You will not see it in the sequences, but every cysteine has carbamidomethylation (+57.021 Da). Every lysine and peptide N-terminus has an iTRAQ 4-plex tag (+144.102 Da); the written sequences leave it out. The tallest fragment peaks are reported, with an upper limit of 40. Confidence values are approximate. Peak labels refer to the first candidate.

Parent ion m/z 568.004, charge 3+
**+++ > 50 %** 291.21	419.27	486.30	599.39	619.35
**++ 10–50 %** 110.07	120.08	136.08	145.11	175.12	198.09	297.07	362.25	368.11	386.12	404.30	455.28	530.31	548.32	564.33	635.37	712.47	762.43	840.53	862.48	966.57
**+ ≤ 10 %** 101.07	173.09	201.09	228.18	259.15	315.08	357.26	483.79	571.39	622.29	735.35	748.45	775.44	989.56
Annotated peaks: 101.07 is imm. Q, 145.11 is tag ion, 173.09 is AE-CO internal, 201.09 is AE internal, 291.21 is y1, 357.26 is b2, 362.25 is y2, 419.27 is y3, 486.30 is b3, 530.31 is y4-H2O, 548.32 is y4, 571.39 is a4, 599.39 is b4, 619.35 is y5, 712.47 is b5, 775.44 is y7, 840.53 is b6, 862.48 is y8, 966.57 is b8-H2O
Leading candidate: VLELIQSGVAEGAK
Probability correct: 99%
Modified residues: only the fixed ones | Monoisotopic mass: 1700.9916 Da | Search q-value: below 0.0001 | Source protein: Retinal dehydrogenase 2 (Aldh1a2, Q62148) | Residues: 371-384 | Observed mass: 1700.990 Da

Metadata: Material from Mus musculus was analysed. Sample conditions: material: sperm; itraq mix: Cmtm4 knockout and wild type. Cleaved with trypsin. Measured on Q Exactive.